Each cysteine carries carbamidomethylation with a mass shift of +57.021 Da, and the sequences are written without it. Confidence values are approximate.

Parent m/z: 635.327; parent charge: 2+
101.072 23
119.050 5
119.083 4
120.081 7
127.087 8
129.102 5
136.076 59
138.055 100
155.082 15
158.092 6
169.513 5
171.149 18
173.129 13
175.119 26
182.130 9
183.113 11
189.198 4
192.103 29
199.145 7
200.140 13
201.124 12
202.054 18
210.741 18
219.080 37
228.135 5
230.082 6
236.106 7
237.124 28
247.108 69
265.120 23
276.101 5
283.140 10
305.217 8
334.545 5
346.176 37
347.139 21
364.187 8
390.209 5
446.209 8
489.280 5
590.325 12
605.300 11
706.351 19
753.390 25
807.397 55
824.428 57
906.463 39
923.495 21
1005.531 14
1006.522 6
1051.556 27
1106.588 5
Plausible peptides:
1) YTVVTTSQSGAR - 0.99
PTMs: none; Theoretical neutral mass: 1268.6361 Da; Protein: Hypothetical periplasmic protein (H16_A3248, Q0K6P8); Residues: 99-110; Neutral mass: 1268.639 Da; Order not shown by the fragments: S7-Q8, S9-A11
Matched peaks: {"Imm-Q": 101.072, "Imm-Y": 136.076, "y1-NH3+": 158.092, "internal-VV-CO": 171.149, "internal-TV-CO": 173.129, "y1+": 175.119, "internal-TV-H2O": 183.113, "internal-VV": 199.145, "internal-TV": 201.124, "a2+": 237.124, "b2-H2O+": 247.108, "b2+": 265.120, "b3-H2O+": 346.176, "b3+": 364.187, "y4+": 390.209, "y6+": 605.300, "y7+": 706.351, "y8+": 807.397, "y9+": 906.463, "y10+": 1005.531, "y11+": 1106.588}

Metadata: Sample organism: Cupriavidus necator H16. The sample: strain: Re2058/pCB113 (derived from H16); material: promoter pull-down eluate from crude protein extract; medium: mineral salts medium with canola oil and urea; treatment: promoter DNA pull-down. Proteins were digested with trypsin. Source instrument: Q Exactive HF. Fragment m/z values are singly charged equivalents where a charge could be assigned, and as recorded otherwise.